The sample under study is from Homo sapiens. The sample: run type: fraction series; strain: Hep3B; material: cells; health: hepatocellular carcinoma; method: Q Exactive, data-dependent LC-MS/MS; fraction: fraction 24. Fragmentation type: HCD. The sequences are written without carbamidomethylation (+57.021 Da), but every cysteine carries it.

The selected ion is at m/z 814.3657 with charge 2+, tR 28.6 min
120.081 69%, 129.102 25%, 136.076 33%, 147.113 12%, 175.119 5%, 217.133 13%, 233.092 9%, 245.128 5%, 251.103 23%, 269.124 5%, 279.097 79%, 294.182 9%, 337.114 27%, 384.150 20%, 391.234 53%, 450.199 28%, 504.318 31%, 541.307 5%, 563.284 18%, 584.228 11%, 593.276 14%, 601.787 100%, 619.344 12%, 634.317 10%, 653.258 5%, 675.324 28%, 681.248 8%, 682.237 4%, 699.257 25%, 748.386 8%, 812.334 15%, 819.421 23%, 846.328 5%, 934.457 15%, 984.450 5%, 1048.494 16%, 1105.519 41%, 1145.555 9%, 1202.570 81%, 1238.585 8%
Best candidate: YDFPGNDAEDLPFK (prob. 99%)
Intensity explained: 80% | Bond coverage: 12 of 13 | Taxon: Homo sapiens | Precursor neutral mass: 1626.717 Da
Matched peaks:
147.113,y(1)+
294.182,y(2)+
391.234,y(3)+
504.318,y(4)+
619.344,y(5)+
748.386,y(6)+
819.421,y(7)+
934.457,y(8)+
1048.494,y(9)+
1105.519,y(10)+
1202.570,y(11)+
601.787,y(11)++
675.324,y(12)++
279.097,b(2)+
129.102,y(1)-H2O+
593.276,y(11)-NH3++
251.103,a(2)+
217.133,FP-CO internal
245.128,FP internal
269.124,PGN internal
384.150,PGND internal
584.228,PGNDAE internal
120.081,imm. F
136.076,imm. Y